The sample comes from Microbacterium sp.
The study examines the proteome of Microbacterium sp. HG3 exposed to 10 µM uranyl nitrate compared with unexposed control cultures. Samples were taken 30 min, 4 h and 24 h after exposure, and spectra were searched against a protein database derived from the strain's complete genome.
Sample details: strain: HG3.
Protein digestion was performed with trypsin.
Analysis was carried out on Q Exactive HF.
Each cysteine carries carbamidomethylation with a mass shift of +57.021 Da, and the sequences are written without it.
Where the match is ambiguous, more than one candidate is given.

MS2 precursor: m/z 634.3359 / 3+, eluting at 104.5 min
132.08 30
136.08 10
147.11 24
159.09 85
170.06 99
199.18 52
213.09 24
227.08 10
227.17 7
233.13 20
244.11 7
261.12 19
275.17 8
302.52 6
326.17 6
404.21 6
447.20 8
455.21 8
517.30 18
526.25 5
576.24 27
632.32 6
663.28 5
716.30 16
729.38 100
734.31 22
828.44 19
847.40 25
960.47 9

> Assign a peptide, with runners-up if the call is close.
1) LLPYWESAIVPDLEAGK | good, 90%

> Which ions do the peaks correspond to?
[(136.08, "Imm-Y"), (147.11, "y(1)"), (159.09, "Imm-W"), (199.18, "a(2)"), (213.09, "internal PD"), (227.17, "b(2)"), (233.13, "internal PY-CO"), (261.12, "internal PY"), (275.17, "y(3)"), (326.17, "internal PDL"), (404.21, "y(4)"), (447.20, "internal PYW"), (455.21, "internal PDLE"), (517.30, "y(5)"), (526.25, "internal PDLEA"), (576.24, "internal PYWE"), (632.32, "y(6)"), (663.28, "internal PYWES"), (729.38, "y(7)"), (734.31, "internal PYWESA"), (828.44, "y(8)"), (960.47, "b(8)")]